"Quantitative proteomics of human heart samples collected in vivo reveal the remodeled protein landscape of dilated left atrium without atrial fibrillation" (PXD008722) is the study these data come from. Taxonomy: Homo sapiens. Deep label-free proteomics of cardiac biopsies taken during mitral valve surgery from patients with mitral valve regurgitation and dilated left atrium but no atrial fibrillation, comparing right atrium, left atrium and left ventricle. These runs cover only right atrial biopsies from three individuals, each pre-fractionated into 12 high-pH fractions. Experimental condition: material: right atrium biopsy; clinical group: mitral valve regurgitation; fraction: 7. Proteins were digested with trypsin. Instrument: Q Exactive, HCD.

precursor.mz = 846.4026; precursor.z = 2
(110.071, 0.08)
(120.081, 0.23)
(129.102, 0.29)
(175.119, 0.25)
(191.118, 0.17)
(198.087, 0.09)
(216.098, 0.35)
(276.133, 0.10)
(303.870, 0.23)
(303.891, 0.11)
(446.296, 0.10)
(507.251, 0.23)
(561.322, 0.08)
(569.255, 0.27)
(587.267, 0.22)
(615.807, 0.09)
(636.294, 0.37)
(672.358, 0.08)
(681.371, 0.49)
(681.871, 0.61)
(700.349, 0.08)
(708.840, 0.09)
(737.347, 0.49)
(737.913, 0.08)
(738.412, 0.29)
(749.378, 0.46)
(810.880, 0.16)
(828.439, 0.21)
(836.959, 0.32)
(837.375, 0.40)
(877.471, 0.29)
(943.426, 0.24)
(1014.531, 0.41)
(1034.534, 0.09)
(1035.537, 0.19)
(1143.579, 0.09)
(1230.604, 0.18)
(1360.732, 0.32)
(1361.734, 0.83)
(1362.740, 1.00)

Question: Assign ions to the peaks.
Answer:
y1 +R	175.12
y5	507.25
y6 +E	636.29
y7 +L	749.38
y8 +K	877.47
y9 +H	1014.53
y10 +E	1143.58
y11 +S	1230.60
y11(2+)	615.81
y13(2+) +AD	708.84
y14(2+) +G	737.35
y15(2+) +F	810.88
b3 +AFG	276.13
b9	943.43
a2	191.12
immonium H	110.07
immonium F	120.08

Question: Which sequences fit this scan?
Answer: AFGADSEHKLETSSGR 0.99

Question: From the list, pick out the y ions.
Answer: y1, y5, y6, y7, y8, y9, y10, y11, y13, y14 and y15.